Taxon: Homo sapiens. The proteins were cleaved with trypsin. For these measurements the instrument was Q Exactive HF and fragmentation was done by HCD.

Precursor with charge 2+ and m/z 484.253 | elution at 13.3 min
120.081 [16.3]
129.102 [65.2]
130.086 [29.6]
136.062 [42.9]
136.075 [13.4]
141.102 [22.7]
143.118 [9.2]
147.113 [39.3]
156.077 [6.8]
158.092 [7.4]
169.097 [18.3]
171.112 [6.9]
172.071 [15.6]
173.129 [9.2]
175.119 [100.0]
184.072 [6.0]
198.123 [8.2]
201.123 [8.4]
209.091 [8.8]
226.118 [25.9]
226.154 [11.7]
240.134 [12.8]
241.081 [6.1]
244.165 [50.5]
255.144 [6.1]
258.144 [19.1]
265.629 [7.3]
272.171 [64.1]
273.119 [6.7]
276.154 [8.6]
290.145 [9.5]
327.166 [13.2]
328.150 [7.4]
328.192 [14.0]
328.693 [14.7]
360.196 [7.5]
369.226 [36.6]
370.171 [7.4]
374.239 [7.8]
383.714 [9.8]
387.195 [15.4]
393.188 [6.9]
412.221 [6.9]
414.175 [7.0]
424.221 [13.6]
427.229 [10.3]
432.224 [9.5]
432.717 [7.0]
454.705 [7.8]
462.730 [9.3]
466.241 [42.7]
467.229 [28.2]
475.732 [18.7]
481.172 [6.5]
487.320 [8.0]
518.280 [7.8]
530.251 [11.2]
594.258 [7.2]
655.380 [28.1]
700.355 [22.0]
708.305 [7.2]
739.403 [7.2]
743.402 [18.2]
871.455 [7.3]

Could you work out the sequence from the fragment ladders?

The precursor at m/z 484.253, charge 2+, has a neutral mass of 966.491 Da.

Beginning at water plus a proton (19.018), read the y ions from the C-terminus:
y1 147.113: +128.095 = K
y3 374.239: +227.126 = a gap consistent with A + R, or L/I + N, or Q + V
y4 487.320: +113.081 = L/I
y6 739.403: +252.083 = a gap consistent with D + H
Taking the last y ion from MH+ leaves 228.10 = a gap consistent with D + L/I, or E + V, or M + P, or N + N

From the N-terminus, the b series, with one proton (1.007) as its origin:
b ion 481.172: +480.165 = an unassigned stretch
b ion 594.258: +113.086 = L/I
b ion 708.305: +114.047 = N
Difference between MH+ less water and the last b ion: 241.18 = a gap consistent with K + L/I

The complement of y 147.113 lies 113.09 from b 708.305: L/I

These singly charged ions give only part of the sequence: <228.10><252.083>LNLK. Any L could be I.

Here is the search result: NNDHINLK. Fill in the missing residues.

228.10: NN, 228.086 by calculation
252.083: DH, 252.086 by calculation
The whole peptide comes to 966.488 Da, against 966.491 measured.

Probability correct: 0.98
Assignments:
147.113 y(1) +K
374.239 y(3) +NL
487.320 y(4) +I
244.165 y(4)++
739.403 y(6) +DH
427.229 y(7)++ +N
481.172 b(4)
594.258 b(5) +I
708.305 b(6) +N
129.102 y(1)-H2O
130.086 y(1)-NH3
475.732 parent-NH3++